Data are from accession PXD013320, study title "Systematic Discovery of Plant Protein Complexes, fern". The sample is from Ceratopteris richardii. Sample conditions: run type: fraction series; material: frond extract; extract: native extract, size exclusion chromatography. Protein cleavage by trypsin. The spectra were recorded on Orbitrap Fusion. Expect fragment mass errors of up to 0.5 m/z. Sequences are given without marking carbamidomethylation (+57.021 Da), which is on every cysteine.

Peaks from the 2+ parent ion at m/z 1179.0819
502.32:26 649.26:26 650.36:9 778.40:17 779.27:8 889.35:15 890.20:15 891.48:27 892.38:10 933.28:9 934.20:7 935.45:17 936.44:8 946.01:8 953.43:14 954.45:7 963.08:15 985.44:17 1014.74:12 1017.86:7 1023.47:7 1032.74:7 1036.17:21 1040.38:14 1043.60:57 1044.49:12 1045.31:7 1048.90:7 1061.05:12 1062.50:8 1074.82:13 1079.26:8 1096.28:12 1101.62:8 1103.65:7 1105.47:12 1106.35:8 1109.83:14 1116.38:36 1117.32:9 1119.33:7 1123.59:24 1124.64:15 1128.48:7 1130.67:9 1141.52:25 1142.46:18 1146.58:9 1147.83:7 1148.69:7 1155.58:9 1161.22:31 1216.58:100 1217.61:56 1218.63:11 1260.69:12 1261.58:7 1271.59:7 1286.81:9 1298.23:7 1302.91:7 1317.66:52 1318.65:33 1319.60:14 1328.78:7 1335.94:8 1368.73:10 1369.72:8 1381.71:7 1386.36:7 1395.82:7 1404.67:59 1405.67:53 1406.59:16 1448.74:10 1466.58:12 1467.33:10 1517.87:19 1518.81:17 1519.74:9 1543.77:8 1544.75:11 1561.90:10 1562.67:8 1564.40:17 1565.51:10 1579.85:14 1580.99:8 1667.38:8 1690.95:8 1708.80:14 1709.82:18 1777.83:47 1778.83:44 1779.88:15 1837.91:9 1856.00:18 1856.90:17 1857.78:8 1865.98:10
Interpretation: LSEYSPYLSTPDIIEFPTER
Match probability: 99%
Competing matches: none
Modifications: none | Molecular formula: C108H161N23O36 | Mass error: +0.8 ppm | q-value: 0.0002 | Observed mass: 2356.149 Da | Order not shown by the fragments: L1-S2, Y4-S5, P6-Y7, P11-I13, P17-R20
Assignments: 502.32 [y4]; 649.26 [y5]; 650.36 [y5 iso1]; 778.40 [y6]; 779.27 [y6 iso1]; 889.35 [y15++]; 891.48 [y7]; 892.38 [y7 iso1]; 935.45 [b8-H2O]; 953.43 [b8]; 954.45 [b8 iso1]; 1014.74 [y17++]; 1023.47 [b9-NH3]; 1040.38 [b9]; 1079.26 [y18++]; 1123.59 [b10-H2O]; 1124.64 [b10-H2O iso1]; 1141.52 [b10]; 1142.46 [b10 iso1]; 1216.58 [y10]; 1217.61 [y10 iso1]; 1317.66 [y11]; 1318.65 [y11 iso1]; 1404.67 [y12]; 1405.67 [y12 iso1]; 1448.74 [b13-H2O]; 1466.58 [b13]; 1517.87 [y13]; 1518.81 [y13 iso1]; 1579.85 [b14]; 1580.99 [b14 iso1]; 1690.95 [b15-H2O]; 1708.80 [b15]; 1709.82 [b15 iso1]; 1777.83 [y15]; 1778.83 [y15 iso1]; 1837.91 [b16-H2O]; 1856.00 [b16]; 1856.90 [b16 iso1]